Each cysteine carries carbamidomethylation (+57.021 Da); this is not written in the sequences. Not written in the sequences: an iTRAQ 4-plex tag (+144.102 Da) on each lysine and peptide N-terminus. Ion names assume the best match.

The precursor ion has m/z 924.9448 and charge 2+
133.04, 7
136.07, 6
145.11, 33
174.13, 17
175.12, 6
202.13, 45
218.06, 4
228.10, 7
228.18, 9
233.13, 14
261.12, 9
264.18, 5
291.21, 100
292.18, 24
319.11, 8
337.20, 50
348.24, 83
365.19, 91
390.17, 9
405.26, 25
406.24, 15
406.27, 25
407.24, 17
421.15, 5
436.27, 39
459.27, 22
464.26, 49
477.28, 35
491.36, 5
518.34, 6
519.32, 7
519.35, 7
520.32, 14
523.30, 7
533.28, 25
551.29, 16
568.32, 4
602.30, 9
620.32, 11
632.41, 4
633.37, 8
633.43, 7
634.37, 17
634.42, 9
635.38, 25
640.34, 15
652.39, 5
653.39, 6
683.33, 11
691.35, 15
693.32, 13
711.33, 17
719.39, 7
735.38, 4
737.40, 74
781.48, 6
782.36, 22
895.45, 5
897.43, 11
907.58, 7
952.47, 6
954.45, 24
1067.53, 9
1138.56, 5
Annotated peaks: {"y1": 291.21, "y2": 348.24, "y3": 477.28, "y4": 640.34, "y5": 737.40, "y6": 897.43, "y7": 954.45, "y8": 1067.53, "y9": 1138.56, "y11++": 693.32, "b1": 202.13, "b2": 365.19, "b3": 464.26, "b4": 551.29, "b5": 711.33, "b6": 782.36, "b7": 895.45, "b8": 952.47, "y3-H2O": 459.27, "y5-H2O": 719.39, "b4-H2O": 533.28, "a1": 174.13, "a2": 337.20, "a3": 436.27, "a4": 523.30, "a5": 683.33, "internal GC": 218.06, "internal PY-CO": 233.13, "internal PY": 261.12, "internal SCA": 319.11, "internal PYE": 390.17, "internal CPY": 421.15, "immonium C(cam)": 133.04, "immonium Y": 136.07, "whole tag": 145.11}
Matches:
  GYVSCALGCPYEGK - 99%
Modifications: only the fixed ones
Chemical formula: C75[13C]6H125N19[15N]2O24S2
Precursor mass error: -2.1 ppm
Share of listed intensity explained: 74%
Organism: Mus musculus
Measured neutral mass: 1847.875 Da

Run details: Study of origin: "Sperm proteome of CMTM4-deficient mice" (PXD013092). Sample source (organism): Mus musculus. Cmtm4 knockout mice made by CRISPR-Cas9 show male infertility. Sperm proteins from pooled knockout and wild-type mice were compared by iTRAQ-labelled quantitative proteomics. Recorded for this sample: material: sperm; itraq mix: Cmtm4 knockout and wild type. Enzyme: trypsin. The mass spectrometer was Q Exactive.